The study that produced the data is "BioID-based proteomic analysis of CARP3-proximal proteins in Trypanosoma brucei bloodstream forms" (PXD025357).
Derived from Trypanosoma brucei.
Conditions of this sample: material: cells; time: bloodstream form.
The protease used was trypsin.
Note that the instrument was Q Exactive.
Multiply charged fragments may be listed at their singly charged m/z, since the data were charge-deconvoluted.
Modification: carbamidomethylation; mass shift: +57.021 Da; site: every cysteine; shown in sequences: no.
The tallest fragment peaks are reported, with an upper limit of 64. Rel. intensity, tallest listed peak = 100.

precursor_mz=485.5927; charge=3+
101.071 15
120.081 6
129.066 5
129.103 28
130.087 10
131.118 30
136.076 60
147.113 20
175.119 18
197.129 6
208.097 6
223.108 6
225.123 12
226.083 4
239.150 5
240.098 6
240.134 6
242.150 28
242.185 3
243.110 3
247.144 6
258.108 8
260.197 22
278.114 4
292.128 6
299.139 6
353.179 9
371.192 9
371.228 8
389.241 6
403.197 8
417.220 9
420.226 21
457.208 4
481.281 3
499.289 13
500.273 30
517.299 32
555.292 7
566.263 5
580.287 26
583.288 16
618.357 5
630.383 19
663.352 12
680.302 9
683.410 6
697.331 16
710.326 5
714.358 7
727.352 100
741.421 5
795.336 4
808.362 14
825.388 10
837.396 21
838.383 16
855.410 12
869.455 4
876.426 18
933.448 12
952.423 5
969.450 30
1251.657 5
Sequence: KQYYNQIQELK
Confidence in the match: 99%
Modified residues: none; Formula: C66H103N17O20; Theoretical neutral mass: 1453.7565 Da; Error: -0.2 ppm; Explained intensity: 46%; Bond coverage: 8 of 10; Residues the ladder does not order: K1-Y3
Annotated peaks:
101.071 15 immonium Q
120.081 6 n/a
129.066 5 n/a
129.103 28 y1-H2O
130.087 10 y1-NH3
131.118 30 n/a
136.076 60 immonium Y
147.113 20 y1
175.119 18 n/a
197.129 6 n/a
208.097 6 n/a
223.108 6 n/a
225.123 12 n/a
226.083 4 n/a
239.150 5 b2-H2O
240.098 6 n/a
240.134 6 b2-NH3
242.150 28 n/a
242.185 3 y2-H2O
243.110 3 n/a
247.144 6 n/a
258.108 8 n/a
260.197 22 y2
278.114 4 n/a
292.128 6 n/a
299.139 6 n/a
353.179 9 n/a
371.192 9 IQE internal
371.228 8 y3-H2O
389.241 6 y3
403.197 8 b3-NH3
417.220 9 n/a
420.226 21 b3
457.208 4 n/a
481.281 3 n/a
499.289 13 y4-H2O
500.273 30 y4-NH3
517.299 32 y4
555.292 7 a4
566.263 5 b4-NH3
580.287 26 n/a
583.288 16 b4
618.357 5 n/a
630.383 19 y5
663.352 12 n/a
680.302 9 b5-NH3
683.410 6 n/a
697.331 16 b5
710.326 5 n/a
714.358 7 n/a
727.352 100 n/a
741.421 5 y6-NH3
795.336 4 n/a
808.362 14 b6-NH3
825.388 10 b6
837.396 21 n/a
838.383 16 n/a
855.410 12 n/a
869.455 4 n/a
876.426 18 n/a
933.448 12 n/a
952.423 5 n/a
969.450 30 n/a
1251.657 5 n/a